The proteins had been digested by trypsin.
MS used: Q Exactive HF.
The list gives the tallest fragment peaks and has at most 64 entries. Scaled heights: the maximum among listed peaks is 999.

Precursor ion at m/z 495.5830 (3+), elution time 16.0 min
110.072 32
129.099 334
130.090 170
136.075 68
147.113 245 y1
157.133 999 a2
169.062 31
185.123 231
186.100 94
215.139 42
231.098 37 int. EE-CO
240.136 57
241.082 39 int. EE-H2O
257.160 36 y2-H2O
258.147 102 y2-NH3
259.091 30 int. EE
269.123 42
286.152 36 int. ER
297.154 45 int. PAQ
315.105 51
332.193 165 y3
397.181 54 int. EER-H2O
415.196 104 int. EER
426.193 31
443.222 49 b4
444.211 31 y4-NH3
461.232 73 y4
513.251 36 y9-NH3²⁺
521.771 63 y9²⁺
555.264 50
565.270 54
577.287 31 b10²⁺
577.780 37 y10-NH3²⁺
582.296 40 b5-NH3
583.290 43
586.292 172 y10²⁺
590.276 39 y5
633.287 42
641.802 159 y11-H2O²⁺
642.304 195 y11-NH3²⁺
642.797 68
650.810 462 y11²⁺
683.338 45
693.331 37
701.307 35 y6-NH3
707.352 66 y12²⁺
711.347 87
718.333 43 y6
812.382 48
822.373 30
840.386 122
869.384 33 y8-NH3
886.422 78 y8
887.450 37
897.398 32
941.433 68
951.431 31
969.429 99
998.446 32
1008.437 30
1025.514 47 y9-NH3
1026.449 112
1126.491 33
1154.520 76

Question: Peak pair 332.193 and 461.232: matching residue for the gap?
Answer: With a residue mass of 129.043, glutamate (E) matches the gap of 129.039.

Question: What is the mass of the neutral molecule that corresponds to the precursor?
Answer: Multiplying (m/z − 1.00728) by 3 gives a neutral mass of 1483.727 Da.

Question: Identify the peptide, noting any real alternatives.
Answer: ALEERPAQEEGQK
Conf.: 99%

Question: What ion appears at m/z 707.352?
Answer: What appears at m/z 707.352 is y12²⁺, namely the last 12 residues (LEERPAQEEGQK), charge 2+.

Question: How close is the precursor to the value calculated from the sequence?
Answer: Theory gives m/z 495.5828; the error is then +0.3 ppm.

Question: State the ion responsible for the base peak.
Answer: m/z 157.133 is labelled a2, which refers to the first 2 residues (AL), charge 1+, minus CO.